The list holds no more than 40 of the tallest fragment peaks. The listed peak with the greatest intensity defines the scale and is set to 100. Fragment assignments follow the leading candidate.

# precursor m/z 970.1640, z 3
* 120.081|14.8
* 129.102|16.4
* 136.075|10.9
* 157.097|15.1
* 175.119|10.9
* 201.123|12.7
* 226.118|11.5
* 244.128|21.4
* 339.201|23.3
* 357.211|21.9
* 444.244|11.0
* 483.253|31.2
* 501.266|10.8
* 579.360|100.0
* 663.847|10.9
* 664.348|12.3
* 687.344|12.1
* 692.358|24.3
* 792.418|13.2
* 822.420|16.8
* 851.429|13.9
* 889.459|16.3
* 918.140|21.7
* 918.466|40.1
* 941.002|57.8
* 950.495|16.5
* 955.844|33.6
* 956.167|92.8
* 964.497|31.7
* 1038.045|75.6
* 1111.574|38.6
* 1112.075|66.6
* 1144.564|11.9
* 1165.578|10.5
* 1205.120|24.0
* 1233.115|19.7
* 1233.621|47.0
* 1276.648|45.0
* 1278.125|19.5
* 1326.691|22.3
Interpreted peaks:
175.119	y1+
579.360	y5+
1326.691	y11+
663.847	y11++
792.418	y13++
941.002	y16++
1038.045	y18++
1111.574	y19++
1233.115	y21++
1276.648	y22++
851.429	y22+++
918.140	y24+++
157.097	b1+
244.128	b2+
357.211	b3+
444.244	b4+
501.266	b5+
687.344	b6+
1165.578	b20++
226.118	b2-H2O+
339.201	b3-H2O+
483.253	b5-H2O+
129.102	a1+
964.497	precursor-NH3+++
201.123	int(SI)
120.081	imm(F)
136.075	imm(Y)
664.348	y11++ isotope
1112.075	y19++ isotope
1233.621	y21++ isotope
Candidates:
1) [+43.0058]-LSISGWFHGPSLTRPPNYFEPPIPR: 99%
Elemental formula: C137H198N36O35
Cleavages seen: 12 of 24
Species: Homo sapiens

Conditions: The sample is from Homo sapiens. Conditions of this sample: run type: fraction series; strain: HEK293; material: cells; dose: 1 mg peptide; fraction: 06. The digesting enzyme was trypsin. The spectra were recorded with HCD fragmentation.